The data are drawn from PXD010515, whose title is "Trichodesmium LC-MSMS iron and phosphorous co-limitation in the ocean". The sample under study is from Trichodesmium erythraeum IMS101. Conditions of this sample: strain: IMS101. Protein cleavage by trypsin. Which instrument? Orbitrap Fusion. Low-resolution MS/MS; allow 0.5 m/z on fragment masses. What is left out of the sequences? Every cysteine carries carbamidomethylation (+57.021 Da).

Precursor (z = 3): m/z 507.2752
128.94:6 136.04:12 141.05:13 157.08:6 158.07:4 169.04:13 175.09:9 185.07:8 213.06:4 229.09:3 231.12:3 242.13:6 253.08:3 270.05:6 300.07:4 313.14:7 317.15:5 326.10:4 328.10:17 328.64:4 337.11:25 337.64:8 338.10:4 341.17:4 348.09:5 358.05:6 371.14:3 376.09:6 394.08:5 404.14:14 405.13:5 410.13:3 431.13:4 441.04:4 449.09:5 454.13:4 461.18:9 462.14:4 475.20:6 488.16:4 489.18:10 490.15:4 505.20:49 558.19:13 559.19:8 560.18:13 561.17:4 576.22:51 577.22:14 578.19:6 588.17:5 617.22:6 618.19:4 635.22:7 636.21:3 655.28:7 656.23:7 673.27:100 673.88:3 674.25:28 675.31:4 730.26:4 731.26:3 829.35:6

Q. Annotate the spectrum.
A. 136.04 imm(Y), 157.08 y1-18, 175.09 y1, 213.06 b2-18, 229.09 y2-17, 231.12 b2, 300.07 y3-17, 317.15 y3, 328.10 y7-18^2, 337.11 y7^2, 376.09 b3-18, 394.08 b3, 404.14 y4, 405.13 y4 13C, 488.16 y5-17, 489.18 b4-18, 490.15 b4-18 13C, 505.20 y5, 558.19 y6-18, 560.18 b5-18, 561.17 b5-18 13C, 576.22 y6, 577.22 y6 13C, 673.27 y7 or b14^2, 730.26 b7-18

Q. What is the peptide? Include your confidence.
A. ETYIALGVPATSAAR (very high)